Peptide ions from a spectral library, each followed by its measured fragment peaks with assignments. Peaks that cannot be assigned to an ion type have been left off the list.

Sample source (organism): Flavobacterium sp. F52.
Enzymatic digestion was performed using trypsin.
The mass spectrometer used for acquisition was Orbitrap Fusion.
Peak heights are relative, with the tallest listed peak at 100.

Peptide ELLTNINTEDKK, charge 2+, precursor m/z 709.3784
215.1406	25	a2
225.1245	4	b2-18
243.1356	33	b2
275.2080	16	y2
329.1820	7	internal-LTN
338.2077	12	b3-18
356.2184	14	b3
390.2334	7	y3
439.2542	19	b4-18
457.2640	16	b4
481.2488	8	y8^2
519.2762	10	y4
522.7664	5	y9-18^2
523.2638	5	y9-17^2
531.7712	22	y9^2
553.2961	15	b5-18
571.3074	9	b5
579.3109	9	y10-18^2
579.8053	8	y10-17^2
588.3146	69	y10^2
620.3253	22	y5
636.3483	5	y11-17^2
644.8561	14	y11^2
645.3562	16	y11^2 M+1
666.3815	8	b6-18
684.3911	9	b6
700.3730	100	precursor-18^2
716.3566	8	y6-18
734.3656	74	y6
829.4436	4	y7-18
847.4496	50	y7
944.4656	12	y8-17
961.4914	62	y8
1044.5344	6	y9-18
1045.5145	18	y9-17
1062.5414	91	y9
1175.6235	28	y10
1176.6284	30	y10 M+1
Confidence in the match: 99%